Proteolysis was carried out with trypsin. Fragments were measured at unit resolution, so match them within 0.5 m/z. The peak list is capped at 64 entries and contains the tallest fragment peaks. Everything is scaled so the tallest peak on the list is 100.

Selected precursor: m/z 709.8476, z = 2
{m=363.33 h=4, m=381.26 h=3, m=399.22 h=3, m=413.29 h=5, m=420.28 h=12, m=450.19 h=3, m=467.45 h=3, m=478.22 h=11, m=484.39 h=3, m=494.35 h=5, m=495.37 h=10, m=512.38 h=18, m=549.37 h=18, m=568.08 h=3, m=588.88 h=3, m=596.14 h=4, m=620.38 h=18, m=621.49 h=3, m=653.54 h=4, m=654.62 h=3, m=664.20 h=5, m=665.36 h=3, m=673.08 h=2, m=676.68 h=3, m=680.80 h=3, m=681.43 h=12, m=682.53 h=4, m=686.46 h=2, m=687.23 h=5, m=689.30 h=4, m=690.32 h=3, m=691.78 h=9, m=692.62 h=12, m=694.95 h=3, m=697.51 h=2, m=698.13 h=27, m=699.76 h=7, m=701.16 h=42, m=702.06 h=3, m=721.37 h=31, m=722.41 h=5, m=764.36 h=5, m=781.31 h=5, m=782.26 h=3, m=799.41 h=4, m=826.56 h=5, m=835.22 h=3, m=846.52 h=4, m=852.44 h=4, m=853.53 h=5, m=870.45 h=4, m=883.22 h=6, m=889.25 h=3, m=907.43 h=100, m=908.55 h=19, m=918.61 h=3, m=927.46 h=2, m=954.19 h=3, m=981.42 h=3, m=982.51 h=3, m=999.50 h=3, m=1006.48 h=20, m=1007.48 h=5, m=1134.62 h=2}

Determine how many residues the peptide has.
12 residues in total.

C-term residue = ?
R = arginine.

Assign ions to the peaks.
420.28 is y3, 549.37 is y4, 620.38 is y5, 721.37 is y6, 907.43 is y7, 1006.48 is y8, 1134.62 is y9, 413.29 is b4, 512.38 is b5, 799.41 is b7, 870.45 is b8, 999.50 is b9, 494.35 is b5-18, 495.37 is b5-17, 681.43 is b6-17, 852.44 is b8-18, 853.53 is b8-17, 982.51 is b9-17, 484.39 is a5, 701.16 is prec-18(2+), 621.49 is y5 iso1, 682.53 is b6-17 iso1, 722.41 is y6 iso1, 908.55 is y7 iso1, 1007.48 is y8 iso1

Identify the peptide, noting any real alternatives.
IGNQVWTAENMR (0.99)

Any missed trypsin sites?
No missed cleavages.

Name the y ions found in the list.
y3, y4, y5, y6, y7, y8 and y9.

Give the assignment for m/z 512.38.
Ion b5 is the peak at m/z 512.38: the first 5 residues (IGNQV), charge 1+.

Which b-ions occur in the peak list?
b4, b5, b7, b8 and b9.